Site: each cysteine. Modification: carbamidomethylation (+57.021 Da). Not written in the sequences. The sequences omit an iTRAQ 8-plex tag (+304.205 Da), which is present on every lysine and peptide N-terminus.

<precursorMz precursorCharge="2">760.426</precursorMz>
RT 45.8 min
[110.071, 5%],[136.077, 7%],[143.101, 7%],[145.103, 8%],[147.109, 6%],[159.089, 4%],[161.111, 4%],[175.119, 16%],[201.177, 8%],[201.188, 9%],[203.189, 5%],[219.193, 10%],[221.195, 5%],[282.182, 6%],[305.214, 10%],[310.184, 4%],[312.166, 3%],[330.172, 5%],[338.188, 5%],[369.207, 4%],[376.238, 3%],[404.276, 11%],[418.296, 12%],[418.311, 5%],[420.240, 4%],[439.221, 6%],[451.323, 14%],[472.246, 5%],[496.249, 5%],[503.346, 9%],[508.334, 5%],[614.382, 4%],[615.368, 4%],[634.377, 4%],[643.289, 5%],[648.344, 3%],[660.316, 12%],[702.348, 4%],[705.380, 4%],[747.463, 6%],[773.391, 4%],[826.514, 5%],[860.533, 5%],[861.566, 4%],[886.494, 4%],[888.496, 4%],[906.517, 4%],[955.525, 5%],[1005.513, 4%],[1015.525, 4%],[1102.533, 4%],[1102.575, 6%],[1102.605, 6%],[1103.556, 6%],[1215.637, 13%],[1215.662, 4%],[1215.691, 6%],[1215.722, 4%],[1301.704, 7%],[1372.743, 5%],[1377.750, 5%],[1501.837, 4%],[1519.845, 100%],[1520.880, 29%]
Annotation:
175.119 → y1+ +R
660.316 → y5+
773.391 → y6+ +I
886.494 → y7+ +L
1015.525 → y8+ +E
1102.575 → y9+ +S
418.296 → b1+ +L
634.377 → b3+ +SE
747.463 → b4+ +L
860.533 → b5+ +I
643.289 → y5-NH3+
1519.845 → precursor+
305.214 → intact tag
Leading candidate: LSELIPCLDR, confident
Formula: C59[13C]7H114N17[15N]O20S
Residues the ladder does not order: P6-D9

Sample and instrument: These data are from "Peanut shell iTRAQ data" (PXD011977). The sample under study is from Arachis hypogaea. Experimental condition: run type: fraction series; material: shell; extract: high-pH reversed-phase peptide fraction; itraq channels: mixed treatment conditions. Cleaved with trypsin. Spectrometer: TripleTOF 5600.